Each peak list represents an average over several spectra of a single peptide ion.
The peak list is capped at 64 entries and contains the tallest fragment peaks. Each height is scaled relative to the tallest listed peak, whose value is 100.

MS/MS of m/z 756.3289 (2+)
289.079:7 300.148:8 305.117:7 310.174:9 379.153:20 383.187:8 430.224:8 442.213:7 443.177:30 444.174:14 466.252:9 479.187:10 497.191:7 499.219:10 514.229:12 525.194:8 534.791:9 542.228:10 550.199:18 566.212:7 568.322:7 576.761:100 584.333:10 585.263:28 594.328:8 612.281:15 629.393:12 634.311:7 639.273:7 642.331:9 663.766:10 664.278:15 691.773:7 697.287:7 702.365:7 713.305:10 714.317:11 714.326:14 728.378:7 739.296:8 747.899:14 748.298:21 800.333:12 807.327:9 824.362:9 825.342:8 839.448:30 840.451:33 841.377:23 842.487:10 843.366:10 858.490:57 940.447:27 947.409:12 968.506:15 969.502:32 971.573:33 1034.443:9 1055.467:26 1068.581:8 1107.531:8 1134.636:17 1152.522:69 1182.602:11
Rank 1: (ac)-MDAPDVQQSMGYK [near certain]
Molecular formula: C63H98N16O23S2; Bonds covered: 8 of 12; Order not shown by the fragments: M1-D2, S9-G11, Y12-K13
Ion assignments:
310.17,y2
585.26,y5
713.31,y6
841.38,y7
940.45,y8
1055.47,y9
1152.52,y10
576.76,y10++
612.28,y11++
289.08,b2
824.36,y7-NH3
383.19,internal APDV

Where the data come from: Sample species: Zea mays. Note that fragmentation was by CID.